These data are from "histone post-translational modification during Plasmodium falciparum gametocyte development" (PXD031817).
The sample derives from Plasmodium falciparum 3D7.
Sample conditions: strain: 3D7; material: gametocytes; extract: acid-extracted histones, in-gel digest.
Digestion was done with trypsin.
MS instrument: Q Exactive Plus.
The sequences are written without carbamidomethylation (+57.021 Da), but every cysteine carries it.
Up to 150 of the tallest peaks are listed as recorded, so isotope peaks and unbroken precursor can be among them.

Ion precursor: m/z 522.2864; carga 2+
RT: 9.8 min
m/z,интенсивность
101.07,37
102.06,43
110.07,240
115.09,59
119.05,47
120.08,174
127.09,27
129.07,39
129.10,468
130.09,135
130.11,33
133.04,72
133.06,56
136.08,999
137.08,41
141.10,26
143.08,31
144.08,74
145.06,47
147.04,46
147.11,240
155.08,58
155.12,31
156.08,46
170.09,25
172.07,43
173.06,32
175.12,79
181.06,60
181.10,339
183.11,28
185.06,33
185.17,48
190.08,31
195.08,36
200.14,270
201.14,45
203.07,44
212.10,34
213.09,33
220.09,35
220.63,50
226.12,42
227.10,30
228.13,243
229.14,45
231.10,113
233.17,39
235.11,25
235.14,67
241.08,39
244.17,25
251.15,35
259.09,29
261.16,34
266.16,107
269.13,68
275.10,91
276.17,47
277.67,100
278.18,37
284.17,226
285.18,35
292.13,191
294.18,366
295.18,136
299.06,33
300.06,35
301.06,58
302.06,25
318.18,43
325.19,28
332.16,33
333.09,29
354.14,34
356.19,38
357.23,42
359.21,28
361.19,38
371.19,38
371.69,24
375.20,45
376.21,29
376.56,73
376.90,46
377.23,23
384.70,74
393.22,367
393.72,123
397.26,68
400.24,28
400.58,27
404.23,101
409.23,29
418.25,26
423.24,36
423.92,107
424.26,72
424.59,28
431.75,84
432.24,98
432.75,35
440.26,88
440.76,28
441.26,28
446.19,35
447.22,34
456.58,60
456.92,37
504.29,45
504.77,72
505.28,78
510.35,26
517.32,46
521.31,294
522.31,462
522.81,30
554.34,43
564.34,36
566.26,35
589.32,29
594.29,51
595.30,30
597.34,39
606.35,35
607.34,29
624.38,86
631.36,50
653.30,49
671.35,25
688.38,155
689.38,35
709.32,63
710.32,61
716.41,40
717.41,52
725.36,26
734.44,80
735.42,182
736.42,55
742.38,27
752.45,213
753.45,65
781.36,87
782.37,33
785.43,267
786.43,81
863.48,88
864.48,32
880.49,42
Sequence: YQQNLIHK (almost certain)
PTMs: none | Formula: C47H74N14O13 | Calculated mass: 1042.5560 Da | Explained intensity: 32% | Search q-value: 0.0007 | Protein: Eukaryotic translation initiation factor 3 subunit L (PF3D7_0612100, C6KSW5) | Residues: 318-325 | Protein's organism: Plasmodium falciparum | Observed mass: 1042.558 Da
Explained peaks: Q immonium = 101.07 | H immonium = 110.07 | y1-18 = 129.10 | y1-17 = 130.09 | y1-18 13C = 130.11 | Y immonium = 136.08 | Y immonium 13C = 137.08 | y1 = 147.11 | y2-18 = 266.16 | b2-17 = 275.10 | y2 = 284.17 | y2 13C = 285.18 | b2 = 292.13 | internal QNL = 356.19 | y3 = 397.26 | y7-17^2+ = 432.24 | y7-17^2+ 13C = 432.75 | y7^2+ = 440.76 | y7^2+ 13C = 441.26 | y4 = 510.35 | y5 = 624.38 | y6-17 = 735.42 | y6-17 13C = 736.42 | y6 = 752.45 | y6 13C = 753.45 | y7-17 = 863.48 | y7-17 13C = 864.48